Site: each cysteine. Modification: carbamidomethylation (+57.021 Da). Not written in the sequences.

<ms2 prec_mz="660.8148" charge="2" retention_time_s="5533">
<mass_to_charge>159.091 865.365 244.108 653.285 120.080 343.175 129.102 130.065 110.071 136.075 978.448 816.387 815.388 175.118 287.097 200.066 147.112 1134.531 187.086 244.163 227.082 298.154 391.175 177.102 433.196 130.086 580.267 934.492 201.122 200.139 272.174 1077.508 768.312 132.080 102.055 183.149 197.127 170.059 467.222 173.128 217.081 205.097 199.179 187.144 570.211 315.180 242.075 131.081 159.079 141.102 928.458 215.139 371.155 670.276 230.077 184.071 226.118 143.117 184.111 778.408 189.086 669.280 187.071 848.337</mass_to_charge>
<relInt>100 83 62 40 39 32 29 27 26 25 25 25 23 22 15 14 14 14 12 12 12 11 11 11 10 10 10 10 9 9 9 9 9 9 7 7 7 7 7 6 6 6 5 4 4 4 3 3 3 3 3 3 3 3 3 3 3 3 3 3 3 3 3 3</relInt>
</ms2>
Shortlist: {"WGVLPDGEYER": 0.99}
Elemental formula: C60H85N15O19; Precursor error: +0.3 ppm; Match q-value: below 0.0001; Source protein: Apextrin C-terminal domain-containing protein (MEDL_28645, A0A8S3S6C6); Location: 125-135; Species: Mytilus edulis; Neutral mass: 1319.615 Da; Order not shown by the fragments: G7-E8, Y9-E10
Peak assignments: y1 175.118, y3 467.222, y5 653.285, y6 768.312, y7 865.365, y8 978.448, y9 1077.508, y10 1134.531, b2 244.108, b3 343.175, y7-NH3 848.337, a3 315.180, int GE 187.071, Imm-E 102.055, Imm-Y 136.075, Imm-W 159.091

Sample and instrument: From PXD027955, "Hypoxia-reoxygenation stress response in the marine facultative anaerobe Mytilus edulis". Taxonomy: Mytilus edulis. Conditions of this sample: material: digestive gland mitochondria; extract: phosphoprotein enrichment; treatment: normoxic control. Protein digestion was performed with trypsin. Mass spectrometer used: Q Exactive.